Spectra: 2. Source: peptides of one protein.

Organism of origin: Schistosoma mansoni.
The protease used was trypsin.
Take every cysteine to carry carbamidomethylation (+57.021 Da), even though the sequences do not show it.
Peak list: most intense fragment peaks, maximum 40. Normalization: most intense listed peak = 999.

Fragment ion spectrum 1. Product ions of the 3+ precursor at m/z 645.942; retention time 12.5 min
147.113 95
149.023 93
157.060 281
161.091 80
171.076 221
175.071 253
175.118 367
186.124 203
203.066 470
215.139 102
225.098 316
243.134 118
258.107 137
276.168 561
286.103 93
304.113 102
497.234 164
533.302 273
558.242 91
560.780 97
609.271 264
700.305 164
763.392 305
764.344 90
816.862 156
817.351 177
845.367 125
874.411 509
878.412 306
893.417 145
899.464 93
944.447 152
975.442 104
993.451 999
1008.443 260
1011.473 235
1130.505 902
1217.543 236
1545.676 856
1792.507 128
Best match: SDTSGAEASHDDTEKETR, secure, 99%
Peak assignments:
175.071 → a2
175.118 → y1
203.066 → b2
225.098 → SH internal
258.107 → GAE internal
276.168 → y2
286.103 → b3-H2O
304.113 → b3
497.234 → y8++
533.302 → y4
609.271 → y10++
700.305 → y12-H2O++
763.392 → y6
764.344 → y14-H2O++
816.862 → y15++
878.412 → y7
975.442 → y8-H2O
993.451 → y8
1130.505 → y9
1217.543 → y10
1545.676 → y14

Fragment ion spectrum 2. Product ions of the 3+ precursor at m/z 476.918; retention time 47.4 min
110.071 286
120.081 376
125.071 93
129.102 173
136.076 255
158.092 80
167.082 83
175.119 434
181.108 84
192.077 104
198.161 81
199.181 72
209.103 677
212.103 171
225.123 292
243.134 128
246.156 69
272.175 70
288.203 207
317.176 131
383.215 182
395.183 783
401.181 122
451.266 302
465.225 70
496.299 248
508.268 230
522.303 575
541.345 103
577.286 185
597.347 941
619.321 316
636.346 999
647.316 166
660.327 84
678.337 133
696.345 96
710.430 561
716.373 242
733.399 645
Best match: AHWLSTPNAYLR, secure, 99%
Peak assignments:
110.071 → immonium H
136.076 → immonium Y
158.092 → y1-NH3
175.119 → y1
181.108 → a2
209.103 → b2
212.103 → PN internal
288.203 → y2
395.183 → b3
451.266 → y3
508.268 → b4
522.303 → y4
577.286 → b5-H2O
619.321 → y5-NH3
636.346 → y5
678.337 → b6-H2O
696.345 → b6
716.373 → y6-NH3
733.399 → y6

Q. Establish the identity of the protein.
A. Adducin related protein (G4V7X9).

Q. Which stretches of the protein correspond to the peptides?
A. AHWLSTPNAYLR (492-503), SDTSGAEASHDDTEKETR (730-747).

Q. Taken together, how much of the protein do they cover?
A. Coverage: 30 of 779 residues, 4%.